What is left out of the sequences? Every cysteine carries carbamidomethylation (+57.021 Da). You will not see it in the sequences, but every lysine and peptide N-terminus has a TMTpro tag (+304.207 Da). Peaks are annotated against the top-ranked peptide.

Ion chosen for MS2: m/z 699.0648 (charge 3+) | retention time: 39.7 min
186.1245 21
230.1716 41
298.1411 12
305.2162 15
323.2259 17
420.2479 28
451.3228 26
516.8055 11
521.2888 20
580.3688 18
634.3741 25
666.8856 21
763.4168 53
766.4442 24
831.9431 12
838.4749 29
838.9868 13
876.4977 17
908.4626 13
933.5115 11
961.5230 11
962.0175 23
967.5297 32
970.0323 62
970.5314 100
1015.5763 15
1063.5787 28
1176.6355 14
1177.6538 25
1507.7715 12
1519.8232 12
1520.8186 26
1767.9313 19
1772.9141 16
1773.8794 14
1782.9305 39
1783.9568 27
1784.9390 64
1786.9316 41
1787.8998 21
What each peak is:
int(PAE)	298.1411
whole tag	305.2162
b1	420.2479
y1	451.3228
b6++	516.8055
b2	521.2888
y2	580.3688
b3	634.3741
y8++	666.8856
b4	763.4168
y3	766.4442
y11++	838.4749
b5	876.4977
b6-NH3	1015.5763
y6	1063.5787
ID: DTLELRPAEWEK - confident
Mods: only the fixed ones
Precursor error: +5.7 ppm
Bonds covered: 9 of 11
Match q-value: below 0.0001
Order not fixed by the main ion series: P7-E9

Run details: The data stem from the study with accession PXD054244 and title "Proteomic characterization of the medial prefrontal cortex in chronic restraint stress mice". Material from Mus musculus was analysed. Sample details: material: medial prefrontal cortex. Proteolysis: trypsin. Data were collected on Orbitrap Fusion Lumos.